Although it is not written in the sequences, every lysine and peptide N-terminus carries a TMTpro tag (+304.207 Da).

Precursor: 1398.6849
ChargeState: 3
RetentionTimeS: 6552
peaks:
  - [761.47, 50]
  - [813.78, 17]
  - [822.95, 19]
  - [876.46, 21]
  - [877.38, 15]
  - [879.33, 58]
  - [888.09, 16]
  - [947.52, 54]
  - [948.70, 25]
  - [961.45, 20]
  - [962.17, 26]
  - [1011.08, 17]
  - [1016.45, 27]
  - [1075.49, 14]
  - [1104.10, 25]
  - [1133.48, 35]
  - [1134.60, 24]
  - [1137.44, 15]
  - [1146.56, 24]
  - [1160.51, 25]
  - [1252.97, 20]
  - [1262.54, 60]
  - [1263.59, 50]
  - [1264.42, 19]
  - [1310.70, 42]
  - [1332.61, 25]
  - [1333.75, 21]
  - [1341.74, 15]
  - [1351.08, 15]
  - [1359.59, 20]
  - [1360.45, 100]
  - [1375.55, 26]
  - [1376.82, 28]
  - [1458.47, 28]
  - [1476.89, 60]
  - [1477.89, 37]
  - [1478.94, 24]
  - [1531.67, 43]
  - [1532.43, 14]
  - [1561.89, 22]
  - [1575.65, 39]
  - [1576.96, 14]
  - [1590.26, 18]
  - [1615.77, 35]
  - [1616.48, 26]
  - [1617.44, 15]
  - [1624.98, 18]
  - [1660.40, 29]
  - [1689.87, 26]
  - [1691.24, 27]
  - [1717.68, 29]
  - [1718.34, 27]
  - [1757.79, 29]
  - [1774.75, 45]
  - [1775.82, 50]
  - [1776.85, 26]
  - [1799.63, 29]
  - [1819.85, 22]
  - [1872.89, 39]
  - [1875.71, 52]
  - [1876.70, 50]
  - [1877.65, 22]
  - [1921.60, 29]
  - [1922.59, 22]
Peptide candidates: {"HDSEQDNSDNNTIFVQGLGENVTIESVADYFK": "firm"}
Chemical formula: C169[13C]14H279N43[15N]4O65
Cleavages seen: 17 of 31
Residues the ladder does not order: H1-D2, S3-D6, N7-D9, N10-I13, G17-L18, G19-E20, S26-V27, Y30-K32
Peak annotations: y3 = 761.47, y4 = 876.46, y4+i = 877.38, b13²⁺ = 888.09, y5 = 947.52, y5+i = 948.70, b14²⁺ = 961.45, b15²⁺ = 1011.08, b6 = 1016.45, b16²⁺ = 1075.49, y7 = 1133.48, y7+i = 1134.60, y18²⁺ = 1137.44, b18²⁺ = 1160.51, b20²⁺ = 1252.97, y8 = 1262.54, y8+i = 1263.59, b9 = 1332.61, b9+i = 1333.75, b22²⁺ = 1359.59, y9 = 1375.55, y10 = 1476.89, y10+i = 1477.89, b25²⁺ = 1531.67, y11 = 1575.65, y26²⁺ = 1590.26, y12 = 1689.87, b29²⁺ = 1717.68, b13 = 1774.75, y30²⁺ = 1819.85, y14 = 1875.71, y14+i = 1876.70, b14 = 1921.60, b14+i = 1922.59

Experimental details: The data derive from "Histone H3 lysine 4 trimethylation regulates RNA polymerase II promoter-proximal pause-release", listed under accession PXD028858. Organism(s): Mus musculus. Proteolysis was carried out with trypsin. The measurements used Orbitrap Fusion Lumos as the mass spectrometer and CID for fragmentation. MS2 resolution: low (0.5 m/z tolerance).